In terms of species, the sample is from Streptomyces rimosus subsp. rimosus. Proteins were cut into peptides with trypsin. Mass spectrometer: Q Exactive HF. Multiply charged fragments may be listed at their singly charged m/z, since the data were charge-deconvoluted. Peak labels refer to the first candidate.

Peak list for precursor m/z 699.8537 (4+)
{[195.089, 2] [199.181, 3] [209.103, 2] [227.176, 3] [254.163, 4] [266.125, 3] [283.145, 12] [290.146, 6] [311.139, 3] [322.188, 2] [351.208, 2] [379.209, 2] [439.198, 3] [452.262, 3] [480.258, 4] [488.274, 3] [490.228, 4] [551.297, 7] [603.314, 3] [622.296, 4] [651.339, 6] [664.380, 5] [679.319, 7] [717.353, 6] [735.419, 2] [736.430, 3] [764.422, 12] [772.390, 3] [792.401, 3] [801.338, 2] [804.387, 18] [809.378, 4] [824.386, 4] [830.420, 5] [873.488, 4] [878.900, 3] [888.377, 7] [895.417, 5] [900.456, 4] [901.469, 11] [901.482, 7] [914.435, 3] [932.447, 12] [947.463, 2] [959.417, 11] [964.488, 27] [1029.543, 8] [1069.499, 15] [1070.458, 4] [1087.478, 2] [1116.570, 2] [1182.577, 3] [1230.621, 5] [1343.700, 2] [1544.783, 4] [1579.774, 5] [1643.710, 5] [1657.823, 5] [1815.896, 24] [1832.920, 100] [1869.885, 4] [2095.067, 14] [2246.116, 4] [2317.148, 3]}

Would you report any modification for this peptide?
No.

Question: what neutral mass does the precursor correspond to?
Mass (neutral) 2795.386 Da, computed as (m/z − 1.00728) × 4.

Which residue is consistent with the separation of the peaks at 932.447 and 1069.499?
With a residue mass of 137.059, histidine (H) matches the gap of 137.052.

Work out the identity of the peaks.
| m/z | ion |
|---|---|
| 290.146 | y2 |
| 490.228 | y4 |
| 603.314 | y5 |
| 717.353 | y6 |
| 804.387 | y7 |
| 932.447 | y8 |
| 1069.499 | y9 |
| 1579.774 | y13 |
| 1832.920 | y15 |
| 2246.116 | y19 |
| 2317.148 | y20 |
| 480.258 | b5 |
| 551.297 | b6 |
| 664.380 | b7 |
| 735.419 | b8 |
| 964.488 | b10 |
| 914.435 | y8-H2O |
| 1815.896 | y15-NH3 |
| 947.463 | b10-NH3 |
| 452.262 | a5 |
| 195.089 | internal GH |
| 209.103 | internal HA |
| 254.163 | internal PR |
| 266.125 | internal HQ |
| 322.188 | internal HAL |
| 379.209 | internal IHQ |
| 488.274 | internal PRPH |
| 651.339 | internal PRPHY |
| 764.422 | internal PRPHYI |

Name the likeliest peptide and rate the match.
TALGHALANDPRPHYIHQSNLAEDR
Confidence: near certain, 99%

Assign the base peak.
At m/z 1832.920 the ion is y15, which denotes the last 15 residues (PRPHYIHQSNLAEDR), charge 1+.

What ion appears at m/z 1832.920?
m/z 1832.920 is assigned as y15, that is, the last 15 residues (PRPHYIHQSNLAEDR), charge 1+.

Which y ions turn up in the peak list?
y2, y4, y5, y6, y7, y8, y9, y13, y15, y19 and y20.